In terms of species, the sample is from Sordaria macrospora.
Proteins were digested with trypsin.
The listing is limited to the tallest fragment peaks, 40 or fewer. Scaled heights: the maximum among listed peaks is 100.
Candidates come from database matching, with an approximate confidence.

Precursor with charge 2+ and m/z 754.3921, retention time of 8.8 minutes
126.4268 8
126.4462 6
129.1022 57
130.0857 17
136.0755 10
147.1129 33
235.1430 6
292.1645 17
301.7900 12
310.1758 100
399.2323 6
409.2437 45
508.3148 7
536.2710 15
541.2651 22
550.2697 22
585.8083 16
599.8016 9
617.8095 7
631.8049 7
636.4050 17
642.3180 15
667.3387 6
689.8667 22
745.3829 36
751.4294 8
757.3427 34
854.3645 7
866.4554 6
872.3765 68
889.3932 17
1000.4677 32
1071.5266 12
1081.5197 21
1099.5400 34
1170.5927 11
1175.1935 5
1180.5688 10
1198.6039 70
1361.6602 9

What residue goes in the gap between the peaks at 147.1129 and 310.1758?
Observed difference: 163.0629. Matching residue: tyrosine (Y). Residue mass: 163.0633.

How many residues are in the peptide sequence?
It contains 12 residues.

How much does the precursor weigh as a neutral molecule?
1506.770 Da, where the mass equals 2 times (m/z − 1.00728).

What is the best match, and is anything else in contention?
EIRQDDDKVVYK
ID confidence: 0.99

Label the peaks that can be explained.
129.10: y1-H2O
130.09: y1-NH3
136.08: imm. Y
147.11: y1
292.16: y2-H2O
310.18: y2
399.23: b3
409.24: y3
508.31: y4
541.27: b9-H2O²⁺
550.27: b9²⁺
599.80: b10²⁺
636.41: y5
642.32: b5
689.87: y11²⁺
745.38: precursor-H2O²⁺
751.43: y6
757.34: b6
854.36: b7-H2O
866.46: y7
872.38: b7
1000.47: b8
1081.52: b9-H2O
1099.54: b9
1198.60: b10
1361.66: b11

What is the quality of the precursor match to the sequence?
That is an error of +1.2 ppm, since the calculated m/z is 754.3912.